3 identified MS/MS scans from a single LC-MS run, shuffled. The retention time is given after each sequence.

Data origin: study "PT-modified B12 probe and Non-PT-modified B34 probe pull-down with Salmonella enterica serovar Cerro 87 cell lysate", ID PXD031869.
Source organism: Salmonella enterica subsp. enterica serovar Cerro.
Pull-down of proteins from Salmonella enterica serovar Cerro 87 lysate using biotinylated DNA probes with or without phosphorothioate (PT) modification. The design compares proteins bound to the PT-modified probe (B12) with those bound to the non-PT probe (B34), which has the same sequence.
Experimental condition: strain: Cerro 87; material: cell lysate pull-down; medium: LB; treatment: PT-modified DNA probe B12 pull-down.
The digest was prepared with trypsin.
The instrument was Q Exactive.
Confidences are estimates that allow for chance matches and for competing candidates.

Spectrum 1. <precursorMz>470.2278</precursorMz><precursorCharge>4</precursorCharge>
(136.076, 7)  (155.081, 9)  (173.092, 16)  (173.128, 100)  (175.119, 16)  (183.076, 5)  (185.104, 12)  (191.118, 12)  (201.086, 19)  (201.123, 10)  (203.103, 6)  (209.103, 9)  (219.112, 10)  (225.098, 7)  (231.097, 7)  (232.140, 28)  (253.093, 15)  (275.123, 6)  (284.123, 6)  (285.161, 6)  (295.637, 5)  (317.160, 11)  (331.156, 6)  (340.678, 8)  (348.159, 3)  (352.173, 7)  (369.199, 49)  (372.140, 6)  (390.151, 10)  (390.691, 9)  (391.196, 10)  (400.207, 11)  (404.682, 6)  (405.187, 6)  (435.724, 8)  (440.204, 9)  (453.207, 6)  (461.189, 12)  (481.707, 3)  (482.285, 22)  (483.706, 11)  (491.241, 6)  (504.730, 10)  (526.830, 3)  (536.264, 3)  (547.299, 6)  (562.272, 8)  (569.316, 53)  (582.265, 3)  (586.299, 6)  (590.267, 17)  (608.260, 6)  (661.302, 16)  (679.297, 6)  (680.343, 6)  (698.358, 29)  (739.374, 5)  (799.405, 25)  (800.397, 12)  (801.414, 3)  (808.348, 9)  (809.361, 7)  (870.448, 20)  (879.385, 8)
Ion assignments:
175.12: y1 +R
232.14: y2 +G
369.20: y3 +H
185.10: y3^2+
482.29: y4 +L
569.32: y5 +S
285.16: y5^2+
698.36: y6 +E
799.41: y7 +T
400.21: y7^2+
870.45: y8 +A
435.72: y8^2+
201.12: b2 +SL
453.21: b4 +DH
590.27: b5 +H
295.64: b5^2+
661.30: b6 +A
331.16: b6^2+
440.20: b8^2+ +FA
504.73: b9^2+ +E
352.17: y3-NH3
680.34: y6-H2O
340.68: y6-H2O^2+
391.20: y7-H2O^2+
491.24: y9-H2O^2+
173.13: a2
562.27: a5
155.08: internal AT-H2O
173.09: internal AT
183.08: internal AE-H2O
191.12: internal AF-CO
201.09: internal AE
203.10: internal TE-CO
209.10: internal HA
219.11: internal AF
225.10: internal DH-CO
231.10: internal TE
253.09: internal DH
275.12: internal HH
390.15: internal DHH
461.19: internal DHHA
Call: SLDHHAFAEATESLHGR
ID confidence: 0.99
Eluted at 22.4 min

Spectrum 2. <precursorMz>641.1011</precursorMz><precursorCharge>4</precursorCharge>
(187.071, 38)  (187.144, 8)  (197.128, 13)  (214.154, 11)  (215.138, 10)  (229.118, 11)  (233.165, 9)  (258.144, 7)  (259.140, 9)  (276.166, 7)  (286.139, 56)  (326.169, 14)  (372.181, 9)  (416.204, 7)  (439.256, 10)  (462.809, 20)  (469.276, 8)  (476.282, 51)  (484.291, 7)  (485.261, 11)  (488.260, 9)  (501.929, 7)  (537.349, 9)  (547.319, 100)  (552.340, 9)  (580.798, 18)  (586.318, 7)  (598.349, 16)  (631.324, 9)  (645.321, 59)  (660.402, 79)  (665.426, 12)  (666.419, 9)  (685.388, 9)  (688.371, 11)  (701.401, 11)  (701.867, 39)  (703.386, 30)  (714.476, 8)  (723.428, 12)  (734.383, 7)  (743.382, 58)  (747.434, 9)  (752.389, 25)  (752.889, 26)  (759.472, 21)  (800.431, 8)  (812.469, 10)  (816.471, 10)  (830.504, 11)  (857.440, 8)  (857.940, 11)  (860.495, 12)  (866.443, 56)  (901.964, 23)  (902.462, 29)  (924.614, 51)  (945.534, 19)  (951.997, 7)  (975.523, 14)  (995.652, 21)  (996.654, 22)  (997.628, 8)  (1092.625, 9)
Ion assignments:
276.17: y2 +TR
476.28: y4 +SL
547.32: y5 +A
660.40: y6 +I
759.47: y7 +V
830.50: y8 +A
945.53: y9 +D
701.40: y13^2+
537.35: b5
723.43: b6 +W
860.50: b7 +H
975.52: b8 +D
488.26: b8^2+
580.80: b10^2+ +GQ
645.32: b11^2+ +E
701.87: b12^2+ +L
752.39: b13^2+ +T
501.93: b13^3+
866.44: b15^2+ +ID
901.96: b16^2+ +A
259.14: y2-NH3
743.38: b13-H2O^2+
857.44: b15-H2O^2+
857.94: b15-NH3^2+
187.07: internal DA
187.14: internal LT-CO
197.13: internal LT-H2O
215.14: internal LT
229.12: internal ID
286.14: internal DAV
752.89: b13^2+ iso1
902.46: b16^2+ iso1
Call: RPAVLWHDGQELTIDAVIASLTR
ID confidence: 0.99
Eluted at 56.8 min

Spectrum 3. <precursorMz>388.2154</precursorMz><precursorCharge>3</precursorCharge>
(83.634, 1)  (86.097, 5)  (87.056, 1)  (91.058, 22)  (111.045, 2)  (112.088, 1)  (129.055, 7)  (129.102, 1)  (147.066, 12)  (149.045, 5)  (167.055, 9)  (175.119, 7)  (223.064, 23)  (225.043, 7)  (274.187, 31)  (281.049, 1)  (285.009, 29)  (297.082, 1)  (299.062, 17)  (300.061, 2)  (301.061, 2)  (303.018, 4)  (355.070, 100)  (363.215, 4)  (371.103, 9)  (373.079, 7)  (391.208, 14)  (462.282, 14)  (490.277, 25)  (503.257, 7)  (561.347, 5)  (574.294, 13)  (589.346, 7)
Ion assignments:
175.12: y1 +R
274.19: y2 +V
503.26: y4 +ND
574.29: y5 +A
391.21: b3 +RYA
490.28: b4 +V
589.35: b5 +V
363.22: a3
462.28: a4
561.35: a5
87.06: immonium N
112.09: immonium R-NH3
Call: RYAVVANDVR
ID confidence: 0.99
Eluted at 18.1 min